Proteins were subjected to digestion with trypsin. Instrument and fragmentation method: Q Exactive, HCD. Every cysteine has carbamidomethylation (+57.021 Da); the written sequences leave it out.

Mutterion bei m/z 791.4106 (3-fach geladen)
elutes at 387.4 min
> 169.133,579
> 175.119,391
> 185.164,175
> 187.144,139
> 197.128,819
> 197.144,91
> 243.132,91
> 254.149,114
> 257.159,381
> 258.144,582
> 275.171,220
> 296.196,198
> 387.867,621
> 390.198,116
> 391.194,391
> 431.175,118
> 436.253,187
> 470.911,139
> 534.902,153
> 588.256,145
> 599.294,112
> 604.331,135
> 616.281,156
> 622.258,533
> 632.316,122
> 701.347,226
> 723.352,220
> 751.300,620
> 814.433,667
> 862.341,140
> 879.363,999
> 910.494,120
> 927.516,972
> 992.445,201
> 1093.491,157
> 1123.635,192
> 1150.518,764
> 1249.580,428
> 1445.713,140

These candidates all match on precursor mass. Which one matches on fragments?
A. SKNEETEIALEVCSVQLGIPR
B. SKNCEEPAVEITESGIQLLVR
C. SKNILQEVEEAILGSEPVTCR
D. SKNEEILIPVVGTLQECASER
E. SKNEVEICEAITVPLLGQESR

D; SKNEEILIPVVGTLQECASER. b and y ions with a match: 2 for A, 1 for B, 2 for C, 16 for D and 2 for E.

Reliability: near certain
Peak assignments:
| m/z | ion |
|---|---|
| 169.133 | PV-CO internal |
| 175.119 | y1 |
| 197.128 | PV internal |
| 243.132 | EI internal |
| 258.144 | VGT internal |
| 296.196 | PVV internal |
| 391.194 | y3 |
| 431.175 | y7-H2O 2+ |
| 588.256 | b5 |
| 616.281 | y11-H2O 2+ |
| 622.258 | y5 |
| 701.347 | b6 |
| 723.352 | y13 2+ |
| 751.300 | y6 |
| 814.433 | b7 |
| 862.341 | y7-NH3 |
| 879.363 | y7 |
| 910.494 | b8-NH3 |
| 927.516 | b8 |
| 992.445 | y8 |
| 1093.491 | y9 |
| 1123.635 | b10 |
| 1150.518 | y10 |
| 1249.580 | y11 |
| 1445.713 | y13 |